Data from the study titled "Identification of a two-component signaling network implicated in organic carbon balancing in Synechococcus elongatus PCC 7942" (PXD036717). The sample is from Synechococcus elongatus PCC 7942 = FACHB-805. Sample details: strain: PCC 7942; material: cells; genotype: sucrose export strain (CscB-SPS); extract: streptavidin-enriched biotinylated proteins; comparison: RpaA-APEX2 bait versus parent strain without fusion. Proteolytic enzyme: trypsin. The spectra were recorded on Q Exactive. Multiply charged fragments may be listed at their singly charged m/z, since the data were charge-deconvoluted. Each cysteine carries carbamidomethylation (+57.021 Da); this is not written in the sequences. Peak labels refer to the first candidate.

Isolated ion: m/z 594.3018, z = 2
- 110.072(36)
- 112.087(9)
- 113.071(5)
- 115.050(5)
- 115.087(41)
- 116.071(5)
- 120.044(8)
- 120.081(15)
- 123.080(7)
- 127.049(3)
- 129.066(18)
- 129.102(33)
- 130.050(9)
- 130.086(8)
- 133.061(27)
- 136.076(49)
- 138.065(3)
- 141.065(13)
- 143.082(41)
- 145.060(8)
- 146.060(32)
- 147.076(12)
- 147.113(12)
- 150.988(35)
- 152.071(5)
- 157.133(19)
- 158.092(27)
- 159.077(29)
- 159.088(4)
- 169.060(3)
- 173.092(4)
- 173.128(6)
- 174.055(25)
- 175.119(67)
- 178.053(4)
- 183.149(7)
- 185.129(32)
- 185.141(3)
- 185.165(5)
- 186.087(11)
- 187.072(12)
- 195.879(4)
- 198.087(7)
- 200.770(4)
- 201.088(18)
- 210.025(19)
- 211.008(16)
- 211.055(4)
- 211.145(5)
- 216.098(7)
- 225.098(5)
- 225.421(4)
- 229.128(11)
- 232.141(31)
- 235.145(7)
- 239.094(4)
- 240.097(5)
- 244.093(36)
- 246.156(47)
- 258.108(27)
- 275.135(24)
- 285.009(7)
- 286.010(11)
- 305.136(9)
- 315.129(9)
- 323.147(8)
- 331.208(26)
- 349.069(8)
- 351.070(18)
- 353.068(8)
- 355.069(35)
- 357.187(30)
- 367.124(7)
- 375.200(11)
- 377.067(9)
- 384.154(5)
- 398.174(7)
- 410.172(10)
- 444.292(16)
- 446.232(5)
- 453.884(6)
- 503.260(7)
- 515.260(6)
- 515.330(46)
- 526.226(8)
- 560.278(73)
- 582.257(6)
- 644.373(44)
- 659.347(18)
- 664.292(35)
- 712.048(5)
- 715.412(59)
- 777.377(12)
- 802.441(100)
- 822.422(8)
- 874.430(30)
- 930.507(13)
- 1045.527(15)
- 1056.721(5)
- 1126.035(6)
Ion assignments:
175.12,y1 +R
232.14,y2 +G
331.21,y3 +V
444.29,y4 +I
515.33,y5 +A
644.37,y6 +E
715.41,y7 +A
802.44,y8 +S
930.51,y9 +Q
1045.53,y10 +D
143.08,b2 +AA
258.11,b3 +D
158.09,y1-NH3
240.10,b3-H2O
526.23,b6-H2O
115.09,a2
315.13,ADQ internal
112.09,immonium R-NH3
Match: AADQSAEAIVGR (prob. 99%)
Modifications: none | Molecular formula: C48H82N16O19 | Calculated mass: 1186.5942 Da | Matched intensity: 34% | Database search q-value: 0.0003 | Precursor neutral mass: 1186.589 Da | Order taken from the database: none